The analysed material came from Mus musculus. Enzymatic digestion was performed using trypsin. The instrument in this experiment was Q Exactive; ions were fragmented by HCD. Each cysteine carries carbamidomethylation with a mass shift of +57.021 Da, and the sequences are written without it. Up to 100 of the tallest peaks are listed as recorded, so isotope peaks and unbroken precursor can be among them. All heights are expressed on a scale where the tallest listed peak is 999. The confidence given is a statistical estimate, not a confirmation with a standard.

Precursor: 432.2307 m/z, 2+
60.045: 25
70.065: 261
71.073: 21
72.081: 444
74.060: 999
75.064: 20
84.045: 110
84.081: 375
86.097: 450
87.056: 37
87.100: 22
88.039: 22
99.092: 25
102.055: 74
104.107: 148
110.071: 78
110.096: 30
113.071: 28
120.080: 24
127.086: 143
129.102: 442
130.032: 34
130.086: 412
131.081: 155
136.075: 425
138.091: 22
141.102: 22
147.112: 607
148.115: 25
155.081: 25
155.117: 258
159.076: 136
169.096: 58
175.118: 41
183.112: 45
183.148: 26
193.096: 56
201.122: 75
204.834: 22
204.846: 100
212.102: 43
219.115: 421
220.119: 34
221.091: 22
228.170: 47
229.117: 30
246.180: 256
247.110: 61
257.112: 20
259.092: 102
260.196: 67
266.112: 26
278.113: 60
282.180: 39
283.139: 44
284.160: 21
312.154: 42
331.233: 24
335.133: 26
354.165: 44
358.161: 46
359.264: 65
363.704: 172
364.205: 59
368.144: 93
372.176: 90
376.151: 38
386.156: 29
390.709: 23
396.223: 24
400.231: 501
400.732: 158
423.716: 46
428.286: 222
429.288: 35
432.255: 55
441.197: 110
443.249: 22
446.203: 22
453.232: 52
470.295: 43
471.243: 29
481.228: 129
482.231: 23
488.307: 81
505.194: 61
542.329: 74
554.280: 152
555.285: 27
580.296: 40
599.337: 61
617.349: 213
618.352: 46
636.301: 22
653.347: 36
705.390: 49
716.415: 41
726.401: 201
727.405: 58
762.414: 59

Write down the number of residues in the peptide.
A total of 7 residues.

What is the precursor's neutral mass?
Using (m/z − 1.00728) × 2, the mass is 862.447 Da.

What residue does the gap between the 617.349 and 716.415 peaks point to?
A gap of 99.066 fits valine (V), residue mass 99.068.

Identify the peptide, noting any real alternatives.
1. M(ox)VEEIVK (prob. 0.99)

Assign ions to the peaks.
147.112 -> y1 +K | 246.180 -> y2 +V | 359.264 -> y3 +I | 488.307 -> y4 +E | 617.349 -> y5 +E | 716.415 -> y6 +V | 247.110 -> b2 +M(ox)V | 376.151 -> b3 +E | 505.194 -> b4 +E | 129.102 -> y1-H2O | 130.086 -> y1-NH3 | 228.170 -> y2-H2O | 470.295 -> y4-H2O | 599.337 -> y5-H2O | 183.112 -> b2-CH4SO | 312.154 -> b3-CH4SO | 441.197 -> b4-CH4SO | 554.280 -> b5-CH4SO | 653.347 -> b6-CH4SO | 219.115 -> a2 | 400.231 -> precursor-CH4SO(2+) | 423.716 -> precursor-NH3(2+) | 354.165 -> int(EEI-H2O) | 358.161 -> int(VEE) | 372.176 -> int(EEI) | 471.243 -> int(VEEI) | 72.081 -> Imm-V | 84.045 -> Imm-E-H2O | 84.081 -> Imm-K-NH3 | 86.097 -> Imm-L/I | 102.055 -> Imm-E | 87.100 -> Imm-L/I 13C | 148.115 -> y1 13C | 220.119 -> a2 13C | 400.732 -> precursor-CH4SO(2+) 13C | 555.285 -> b5-CH4SO 13C | 618.352 -> y5 13C

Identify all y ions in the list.
y1, y2, y3, y4, y5 and y6.

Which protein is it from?
Fibrinogen gamma chain (Fgg, Q8VCM7), residues 114 to 120.

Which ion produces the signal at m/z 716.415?
At m/z 716.415 the ion is y6, which denotes the last 6 residues (VEEIVK), charge 1+.

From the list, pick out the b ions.
b2, b3 and b4.